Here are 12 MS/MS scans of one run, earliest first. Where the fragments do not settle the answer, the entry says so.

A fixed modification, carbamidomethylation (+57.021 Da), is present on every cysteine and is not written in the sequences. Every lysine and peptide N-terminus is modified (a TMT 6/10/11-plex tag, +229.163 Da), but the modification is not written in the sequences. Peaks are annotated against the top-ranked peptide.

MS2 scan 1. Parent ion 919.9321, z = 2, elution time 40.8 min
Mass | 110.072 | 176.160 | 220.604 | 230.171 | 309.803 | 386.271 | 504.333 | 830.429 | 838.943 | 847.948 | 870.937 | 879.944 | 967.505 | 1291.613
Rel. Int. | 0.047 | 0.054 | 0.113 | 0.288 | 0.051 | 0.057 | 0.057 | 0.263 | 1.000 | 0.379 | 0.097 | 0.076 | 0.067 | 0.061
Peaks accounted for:
230.171,cleaved tag
386.271,b1
504.333,y2
870.937,precursor-H3PO4 2+
967.505,y6
Peptide call: RM(ox)S(ph)GDYNGEQK (strong)
Modified residues: oxidation on M2 and phosphorylation on S3
Theoretical neutral mass: 1837.8436 Da
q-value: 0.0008
Protein: Inactive phospholipase C-like protein 1 (Plcl1, Q3USB7)
Location: 568-578
Precursor neutral mass: 1837.850 Da

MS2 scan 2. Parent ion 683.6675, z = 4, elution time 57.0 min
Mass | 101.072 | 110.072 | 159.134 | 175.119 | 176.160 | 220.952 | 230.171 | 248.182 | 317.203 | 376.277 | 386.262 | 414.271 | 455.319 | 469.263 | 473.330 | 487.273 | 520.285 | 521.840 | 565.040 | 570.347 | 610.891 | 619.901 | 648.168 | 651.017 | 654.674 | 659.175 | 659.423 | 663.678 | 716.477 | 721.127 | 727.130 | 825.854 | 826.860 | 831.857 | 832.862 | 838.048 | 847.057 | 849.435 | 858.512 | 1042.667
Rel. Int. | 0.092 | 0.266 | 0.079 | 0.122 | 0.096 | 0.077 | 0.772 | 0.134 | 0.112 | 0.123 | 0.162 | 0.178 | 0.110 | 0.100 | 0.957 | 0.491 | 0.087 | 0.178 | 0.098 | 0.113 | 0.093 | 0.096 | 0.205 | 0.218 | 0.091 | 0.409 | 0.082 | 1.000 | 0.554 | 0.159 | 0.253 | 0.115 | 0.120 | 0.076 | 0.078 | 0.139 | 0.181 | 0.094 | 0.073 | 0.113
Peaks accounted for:
230.171,cleaved tag
317.203,b1
376.277,y1
455.319,y2-H2O
473.330,y2
487.273,b3-H3PO4
520.285,b5 2+
521.840,y5 2+
565.040,y9 3+
570.347,y3-H2O
610.891,y7-H2O 2+
619.901,y7 2+
659.175,precursor-H3PO4 4+
659.423,precursor-H3PO4 4+ 13C
716.477,y11 3+
838.048,y9-H2O 2+
847.057,y9 2+
1042.667,y5
Peptide call: STS(ph)PKPKPVPKDPK (moderate); ST(ph)SPKPKPVPKDPK (very weak)
Positional isomers that this scan does not fully resolve.
Protein: E3 ubiquitin-protein ligase MYCBP2 (Mycbp2, Q7TPH6)
Location: 2968-2981
Precursor neutral mass: 2730.641 Da

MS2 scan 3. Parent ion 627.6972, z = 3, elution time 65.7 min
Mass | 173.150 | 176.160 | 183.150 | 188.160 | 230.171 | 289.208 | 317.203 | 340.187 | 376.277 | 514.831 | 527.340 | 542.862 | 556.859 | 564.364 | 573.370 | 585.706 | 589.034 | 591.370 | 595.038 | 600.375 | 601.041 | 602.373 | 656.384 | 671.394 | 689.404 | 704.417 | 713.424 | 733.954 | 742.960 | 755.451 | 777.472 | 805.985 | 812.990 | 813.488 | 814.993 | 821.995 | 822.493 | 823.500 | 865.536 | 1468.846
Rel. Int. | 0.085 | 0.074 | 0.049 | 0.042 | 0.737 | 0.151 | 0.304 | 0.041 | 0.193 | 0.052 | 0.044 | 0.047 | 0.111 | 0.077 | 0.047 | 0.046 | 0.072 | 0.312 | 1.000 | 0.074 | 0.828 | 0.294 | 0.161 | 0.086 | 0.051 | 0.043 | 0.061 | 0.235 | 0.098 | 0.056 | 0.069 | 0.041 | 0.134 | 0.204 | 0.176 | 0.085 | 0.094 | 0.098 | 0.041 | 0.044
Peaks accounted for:
230.171,cleaved tag
289.208,a1
317.203,b1
340.187,internal PIE
376.277,y1
514.831,y5-H3PO4 2+
527.340,b3
556.859,b6 2+
564.364,y6-H3PO4 2+
591.370,b7-H3PO4 2+
595.038,precursor-H3PO4 3+
602.373,y3
656.384,b4
671.394,y4-H3PO4
704.417,b9-H3PO4 2+
733.954,y9-H3PO4 2+
755.451,b5
Peptide call: SPIEVKS(ph)PEK (very strong)
Modified residues: phosphorylation on S7
Theoretical neutral mass: 1880.0629 Da
Protein: Neurofilament heavy polypeptide (Nefh, P19246)
Location: 763-772
Precursor neutral mass: 1880.070 Da

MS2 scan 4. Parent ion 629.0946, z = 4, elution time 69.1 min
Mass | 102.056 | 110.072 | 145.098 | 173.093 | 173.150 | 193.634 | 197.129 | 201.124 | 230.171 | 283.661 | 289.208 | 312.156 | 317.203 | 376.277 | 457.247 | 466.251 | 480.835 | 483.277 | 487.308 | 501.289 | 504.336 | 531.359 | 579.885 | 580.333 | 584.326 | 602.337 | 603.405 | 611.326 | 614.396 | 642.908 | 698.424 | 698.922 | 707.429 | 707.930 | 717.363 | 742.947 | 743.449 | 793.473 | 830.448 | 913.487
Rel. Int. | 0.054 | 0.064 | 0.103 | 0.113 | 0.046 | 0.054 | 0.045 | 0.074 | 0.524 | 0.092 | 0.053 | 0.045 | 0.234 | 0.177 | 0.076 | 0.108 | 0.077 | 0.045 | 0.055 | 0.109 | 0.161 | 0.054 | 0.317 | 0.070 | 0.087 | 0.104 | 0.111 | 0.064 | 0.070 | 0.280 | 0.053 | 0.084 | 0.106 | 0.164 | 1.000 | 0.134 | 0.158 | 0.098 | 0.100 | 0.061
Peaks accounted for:
102.056,imm(E)
145.098,internal TA-CO
173.093,internal TA
230.171,cleaved tag
289.208,a1
317.203,b1
376.277,y1
480.835,y4 2+
483.277,b3-H2O
487.308,y2-NH3
501.289,b3
504.336,y2
531.359,y5 2+
579.885,y6 2+
584.326,b4-H2O
602.337,b4
603.405,y3
614.396,y7-H3PO4 2+
642.908,y8-H3PO4 2+
707.429,y9-H3PO4 2+
707.930,y9-H3PO4 2+ 13C
717.363,b5
742.947,y10-H3PO4 2+
743.449,y10-H3PO4 2+ 13C
793.473,y11-H3PO4 2+
830.448,b6
913.487,b7-H2O
Peptide call: SPSTDITAEGS(ph)PTKVQK (very strong)
Modified residues: phosphorylation on S11
Theoretical neutral mass: 2512.3394 Da
Protein: Potassium voltage-gated channel subfamily KQT member 5 (Kcnq5, Q9JK45)
Location: 448-464
Precursor neutral mass: 2512.349 Da

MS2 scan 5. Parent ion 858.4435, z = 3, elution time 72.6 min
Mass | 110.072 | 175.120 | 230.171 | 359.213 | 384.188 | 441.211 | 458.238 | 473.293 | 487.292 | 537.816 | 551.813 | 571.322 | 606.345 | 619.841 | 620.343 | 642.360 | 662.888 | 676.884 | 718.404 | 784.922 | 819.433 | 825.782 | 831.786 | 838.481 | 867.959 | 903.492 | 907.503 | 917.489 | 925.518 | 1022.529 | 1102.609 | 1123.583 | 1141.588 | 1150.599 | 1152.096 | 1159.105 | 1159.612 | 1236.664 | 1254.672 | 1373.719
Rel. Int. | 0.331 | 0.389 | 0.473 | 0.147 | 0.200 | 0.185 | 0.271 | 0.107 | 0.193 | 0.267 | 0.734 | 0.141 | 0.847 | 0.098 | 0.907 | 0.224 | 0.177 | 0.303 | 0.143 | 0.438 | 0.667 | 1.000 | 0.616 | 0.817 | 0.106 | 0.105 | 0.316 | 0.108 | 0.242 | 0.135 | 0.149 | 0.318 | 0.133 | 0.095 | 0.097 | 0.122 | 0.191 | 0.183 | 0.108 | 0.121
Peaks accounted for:
110.072,imm(H)
175.120,y1
230.171,cleaved tag
359.213,b1
384.188,y3-NH3
441.211,y4-NH3
458.238,y4
487.292,b4 2+
551.813,b5 2+
571.322,y5
620.343,b6 2+
642.360,y6
676.884,b7 2+
718.404,b8-H2O 2+
784.922,b9 2+
819.433,b10-H3PO4 2+
825.782,precursor-H3PO4 3+
838.481,y8
867.959,b11-H3PO4 2+
907.503,y9-H3PO4
917.489,b12-H3PO4 2+
1022.529,y10-H3PO4
1102.609,b5
1123.583,y11-H3PO4
1236.664,y12-H3PO4
1373.719,y13-H3PO4
Peptide call: EEKQEHLTDS(ph)PVALGPER (very strong)
Modified residues: phosphorylation on S10
Theoretical neutral mass: 2572.2940 Da
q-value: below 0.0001
Protein: DENN domain-containing protein 5B (Dennd5b, A2RSQ0)
Location: 813-830
Precursor neutral mass: 2572.309 Da

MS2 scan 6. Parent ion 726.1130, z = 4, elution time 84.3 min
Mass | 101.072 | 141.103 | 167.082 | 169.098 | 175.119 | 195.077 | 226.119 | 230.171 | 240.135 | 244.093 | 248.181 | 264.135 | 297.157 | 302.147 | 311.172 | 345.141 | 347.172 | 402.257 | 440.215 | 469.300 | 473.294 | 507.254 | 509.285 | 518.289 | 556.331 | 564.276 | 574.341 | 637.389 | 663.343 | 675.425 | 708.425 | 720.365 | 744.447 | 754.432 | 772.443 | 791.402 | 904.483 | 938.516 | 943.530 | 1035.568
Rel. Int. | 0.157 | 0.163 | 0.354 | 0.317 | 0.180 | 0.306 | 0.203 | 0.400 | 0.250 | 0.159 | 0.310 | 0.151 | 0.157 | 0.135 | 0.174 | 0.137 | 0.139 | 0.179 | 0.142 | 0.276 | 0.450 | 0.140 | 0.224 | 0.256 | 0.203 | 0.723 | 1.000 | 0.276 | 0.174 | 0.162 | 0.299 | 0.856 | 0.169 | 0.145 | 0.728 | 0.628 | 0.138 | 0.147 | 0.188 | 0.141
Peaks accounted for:
101.072,imm(Q)
175.119,y1
230.171,cleaved tag
244.093,internal QD
302.147,y3-NH3
345.141,internal TQD
402.257,b2
473.294,b3
507.254,y5
556.331,b4-H2O
564.276,y6
574.341,b4
663.343,y7
720.365,y8
744.447,a6
754.432,b6-H2O
772.443,b6
791.402,y9
904.483,y10
938.516,b8-H3PO4
1035.568,b9-H3PO4
Peptide call: TAATPTPS(ph)PPPPGTTQDALAGVGSTGSR (strong)
Modified residues: phosphorylation on S8
Theoretical neutral mass: 2900.4120 Da
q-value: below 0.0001
Protein: Multiple C2 and transmembrane domain-containing protein 1 (Mctp1, E9PV86)
Location: 49-76
Precursor neutral mass: 2900.423 Da

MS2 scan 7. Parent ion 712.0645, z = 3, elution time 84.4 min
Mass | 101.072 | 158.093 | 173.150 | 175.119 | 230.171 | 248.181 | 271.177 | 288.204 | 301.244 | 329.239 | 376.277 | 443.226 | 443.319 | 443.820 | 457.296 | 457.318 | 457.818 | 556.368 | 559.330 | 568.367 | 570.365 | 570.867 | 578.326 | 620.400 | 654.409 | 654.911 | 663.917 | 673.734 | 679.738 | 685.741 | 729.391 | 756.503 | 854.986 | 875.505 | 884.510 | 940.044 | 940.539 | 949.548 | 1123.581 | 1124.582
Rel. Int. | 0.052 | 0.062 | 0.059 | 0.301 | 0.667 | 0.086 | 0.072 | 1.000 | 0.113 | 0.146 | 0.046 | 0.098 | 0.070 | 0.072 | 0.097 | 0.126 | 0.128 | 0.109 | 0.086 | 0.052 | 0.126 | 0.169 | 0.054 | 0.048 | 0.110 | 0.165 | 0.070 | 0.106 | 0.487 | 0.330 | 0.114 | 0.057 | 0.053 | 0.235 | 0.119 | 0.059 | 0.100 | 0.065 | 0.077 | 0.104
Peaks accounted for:
101.072,imm(Q)
158.093,y1-NH3
175.119,y1
230.171,cleaved tag
271.177,y2-NH3
288.204,y2
301.244,a1
329.239,b1
457.296,b2
457.318,b4 2+
457.818,b4 2+ 13C
556.368,b3
570.365,b6 2+
570.867,b6 2+ 13C
654.409,b8-H3PO4 2+
654.911,b8-H3PO4 2+ 13C
729.391,y6
1123.581,y10-H3PO4
1124.582,y10-H3PO4 13C
Peptide call: VQVKPEVS(ph)PTQDIR (very strong)
Modified residues: phosphorylation on S8
Theoretical neutral mass: 2133.1601 Da
Protein: RanBP-type and C3HC4-type zinc finger-containing protein 1 (Rbck1, Q9WUB0)
Location: 43-56
Precursor neutral mass: 2133.172 Da

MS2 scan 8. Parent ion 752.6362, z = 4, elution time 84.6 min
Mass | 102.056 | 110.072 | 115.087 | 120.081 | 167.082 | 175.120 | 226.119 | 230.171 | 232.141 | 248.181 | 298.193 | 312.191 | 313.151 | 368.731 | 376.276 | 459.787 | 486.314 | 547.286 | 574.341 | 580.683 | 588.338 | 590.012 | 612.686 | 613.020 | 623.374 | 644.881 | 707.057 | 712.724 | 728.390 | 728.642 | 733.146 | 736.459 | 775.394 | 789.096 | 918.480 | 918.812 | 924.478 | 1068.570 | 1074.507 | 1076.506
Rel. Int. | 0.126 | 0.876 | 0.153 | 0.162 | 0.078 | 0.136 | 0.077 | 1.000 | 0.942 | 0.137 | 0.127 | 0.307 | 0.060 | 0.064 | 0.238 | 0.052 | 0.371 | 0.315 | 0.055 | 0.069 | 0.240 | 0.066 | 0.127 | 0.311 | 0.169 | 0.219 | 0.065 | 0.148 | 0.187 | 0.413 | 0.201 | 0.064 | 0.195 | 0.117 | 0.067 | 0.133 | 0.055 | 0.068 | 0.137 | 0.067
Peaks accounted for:
102.056,imm(E)
175.120,y1
230.171,cleaved tag
232.141,y2
459.787,b4 2+
547.286,y5
588.338,b6 2+
644.881,b7 2+
775.394,y7
1074.507,y10
Peptide call: TKTEQELPRPQS(ph)PSDLDSLDGR (strong)
Modified residues: phosphorylation on S12
Theoretical neutral mass: 3006.5065 Da
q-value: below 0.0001
Protein: Atrophin-1 (Atn1, O35126)
Location: 90-111
Precursor neutral mass: 3006.516 Da

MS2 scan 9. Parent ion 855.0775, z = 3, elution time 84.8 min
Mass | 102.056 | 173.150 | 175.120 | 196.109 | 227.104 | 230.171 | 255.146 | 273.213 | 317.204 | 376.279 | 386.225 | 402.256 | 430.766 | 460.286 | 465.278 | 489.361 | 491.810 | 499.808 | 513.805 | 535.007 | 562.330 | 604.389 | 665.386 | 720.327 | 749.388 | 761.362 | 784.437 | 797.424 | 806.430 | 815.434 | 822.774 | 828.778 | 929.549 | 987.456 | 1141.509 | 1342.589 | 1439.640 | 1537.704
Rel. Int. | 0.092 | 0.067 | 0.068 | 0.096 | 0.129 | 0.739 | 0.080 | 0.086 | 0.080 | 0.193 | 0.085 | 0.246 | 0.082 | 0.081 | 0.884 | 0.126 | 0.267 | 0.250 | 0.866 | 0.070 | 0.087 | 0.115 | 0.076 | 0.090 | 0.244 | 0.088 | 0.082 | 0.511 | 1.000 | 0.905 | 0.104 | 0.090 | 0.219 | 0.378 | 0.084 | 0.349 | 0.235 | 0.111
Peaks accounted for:
102.056,imm(E)
175.120,y1
230.171,cleaved tag
255.146,y2-NH3
402.256,b3 2+
430.766,b4 2+
465.278,b5-H3PO4 2+
513.805,b6-H3PO4 2+
562.330,b7-H3PO4 2+
720.327,y12 2+
761.362,y6
929.549,b5-H3PO4
987.456,y8
1342.589,y11
1439.640,y12
Peptide call: KSEGS(ph)PPPEEPEVTECPR (strong)
Modified residues: phosphorylation on S5
Theoretical neutral mass: 2562.2079 Da
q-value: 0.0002
Protein: Signal-induced proliferation-associated 1-like protein 2 (Sipa1l2, Q80TE4)
Location: 1402-1419
Precursor neutral mass: 2562.211 Da

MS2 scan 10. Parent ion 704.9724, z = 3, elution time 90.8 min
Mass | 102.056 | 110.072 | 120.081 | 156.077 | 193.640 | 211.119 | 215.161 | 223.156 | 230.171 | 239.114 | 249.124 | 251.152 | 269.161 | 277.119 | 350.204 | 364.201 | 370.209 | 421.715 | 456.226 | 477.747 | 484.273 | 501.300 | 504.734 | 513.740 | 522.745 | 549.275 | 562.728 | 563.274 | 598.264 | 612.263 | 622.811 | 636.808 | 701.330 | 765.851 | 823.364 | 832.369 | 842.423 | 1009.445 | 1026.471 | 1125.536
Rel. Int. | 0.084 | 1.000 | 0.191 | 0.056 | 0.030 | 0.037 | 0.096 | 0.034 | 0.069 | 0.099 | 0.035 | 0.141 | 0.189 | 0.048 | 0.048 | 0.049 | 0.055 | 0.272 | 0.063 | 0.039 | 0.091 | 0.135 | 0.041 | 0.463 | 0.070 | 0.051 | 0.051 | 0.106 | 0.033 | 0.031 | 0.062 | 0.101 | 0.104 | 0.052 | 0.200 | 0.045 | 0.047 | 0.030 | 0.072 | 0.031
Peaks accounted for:
102.056,imm(E)
110.072,imm(H)
120.081,imm(F)
193.640,b1 2+
211.119,internal TH-CO
230.171,cleaved tag
239.114,internal TH
249.124,internal FE-CO
251.152,b2 2+
269.161,y2
277.119,internal FE
364.201,b4 2+
370.209,y3
421.715,b5 2+
456.226,b6-H3PO4 2+
484.273,b2-NH3
501.300,b2
513.740,b7-H3PO4 2+
562.728,b7 2+
563.274,b8-H3PO4 2+
612.263,b8 2+
636.808,b9-H3PO4 2+
701.330,b10-H3PO4 2+
765.851,b11-H3PO4 2+
823.364,b12-H3PO4 2+
842.423,b5
1026.471,b7-H3PO4
1125.536,b8-H3PO4
Peptide call: RDPEDS(ph)DVFEEDTHL (very strong)
Modified residues: phosphorylation on S6
Theoretical neutral mass: 2111.8888 Da
Protein: Podocalyxin-like protein 2 (Podxl2, Q8CAE9)
Location: 589-603
Precursor neutral mass: 2111.895 Da

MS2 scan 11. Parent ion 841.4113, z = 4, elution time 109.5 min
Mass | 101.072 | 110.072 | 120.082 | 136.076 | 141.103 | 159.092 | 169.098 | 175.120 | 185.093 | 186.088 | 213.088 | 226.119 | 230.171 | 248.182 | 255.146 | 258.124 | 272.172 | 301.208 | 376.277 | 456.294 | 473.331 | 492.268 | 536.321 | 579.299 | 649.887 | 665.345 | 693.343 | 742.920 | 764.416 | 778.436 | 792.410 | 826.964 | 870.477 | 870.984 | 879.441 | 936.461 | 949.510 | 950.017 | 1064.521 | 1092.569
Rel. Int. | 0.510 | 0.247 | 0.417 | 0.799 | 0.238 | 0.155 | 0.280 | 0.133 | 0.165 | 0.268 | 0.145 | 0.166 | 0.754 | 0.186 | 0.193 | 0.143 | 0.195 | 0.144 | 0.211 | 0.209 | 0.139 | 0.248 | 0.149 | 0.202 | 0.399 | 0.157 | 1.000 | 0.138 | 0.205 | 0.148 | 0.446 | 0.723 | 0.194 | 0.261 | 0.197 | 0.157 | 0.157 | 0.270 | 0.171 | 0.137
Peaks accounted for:
101.072,imm(Q)
120.082,imm(F)
141.103,internal PA-CO
169.098,internal PA
175.120,y1
185.093,internal SP
186.088,internal GQ
230.171,cleaved tag
255.146,y2-NH3
272.172,y2
456.294,y4
492.268,b2
536.321,y7 2+
579.299,b3
649.887,y9 2+
665.345,a4
693.343,b4
742.920,y11 2+
764.416,a5
778.436,y12 2+
792.410,b5
826.964,y13 2+
870.477,y14 2+
870.984,y14 2+ 13C
879.441,b6
936.461,b7
949.510,y16 2+
950.017,y16 2+ 13C
1064.521,b8
Peptide call: FDSNVSGQSS(ph)FGTSPAADNIEKEALPR (weak); FDSNVSGQS(ph)SFGTSPAADNIEKEALPR (very weak); FDSNVSGQSSFGTS(ph)PAADNIEKEALPR (very weak); FDSNVSGQSSFGT(ph)SPAADNIEKEALPR (very weak)
Positional isomers that this scan does not fully resolve.
Protein: OCIA domain-containing protein 1 (Ociad1, Q9CRD0)
Location: 134-160
Precursor neutral mass: 3361.616 Da

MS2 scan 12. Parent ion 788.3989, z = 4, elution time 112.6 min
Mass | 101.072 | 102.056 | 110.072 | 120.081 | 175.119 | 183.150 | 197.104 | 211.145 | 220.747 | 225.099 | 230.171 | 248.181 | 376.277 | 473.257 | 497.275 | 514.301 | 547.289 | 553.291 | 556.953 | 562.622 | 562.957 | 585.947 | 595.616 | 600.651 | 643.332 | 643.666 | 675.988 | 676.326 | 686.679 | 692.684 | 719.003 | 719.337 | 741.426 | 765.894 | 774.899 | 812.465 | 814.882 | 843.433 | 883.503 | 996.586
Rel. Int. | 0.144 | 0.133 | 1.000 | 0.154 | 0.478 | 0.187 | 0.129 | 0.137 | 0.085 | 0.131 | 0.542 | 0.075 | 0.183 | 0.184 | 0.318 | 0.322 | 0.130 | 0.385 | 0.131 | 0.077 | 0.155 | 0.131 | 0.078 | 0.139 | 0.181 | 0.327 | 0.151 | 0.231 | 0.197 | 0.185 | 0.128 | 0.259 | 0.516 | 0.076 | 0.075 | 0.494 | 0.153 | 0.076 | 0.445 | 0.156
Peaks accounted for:
101.072,imm(Q)
102.056,imm(E)
110.072,imm(H)
175.119,y1
183.150,internal IP-CO
197.104,internal SH-CO
211.145,internal IP
225.099,internal SH
230.171,cleaved tag
473.257,b3-H3PO4
497.275,y4-NH3
514.301,y4
675.988,b14 3+
676.326,b14 3+ 13C
719.003,b15 3+
719.337,b15 3+ 13C
741.426,y7
774.899,b11-H3PO4 2+
812.465,y8
814.882,b11-H2O 2+
843.433,b12-H3PO4 2+
883.503,y9
996.586,y10
Peptide call: SS(ph)SASSQEEKSHLEELAAGGIPIER (very weak); SSS(ph)ASSQEEKSHLEELAAGGIPIER (very weak); S(ph)SSASSQEEKSHLEELAAGGIPIER (very weak); SSSAS(ph)SQEEKSHLEELAAGGIPIER (very weak)
Positional isomers that this scan does not fully resolve.
Precursor neutral mass: 3149.566 Da

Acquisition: This one is from Mus musculus. Sample conditions: method: TMT labelled, phosphopeptide enrichment, LC-MS/MS. Proteins were proteolysed with trypsin. Fragmentation technique: HCD.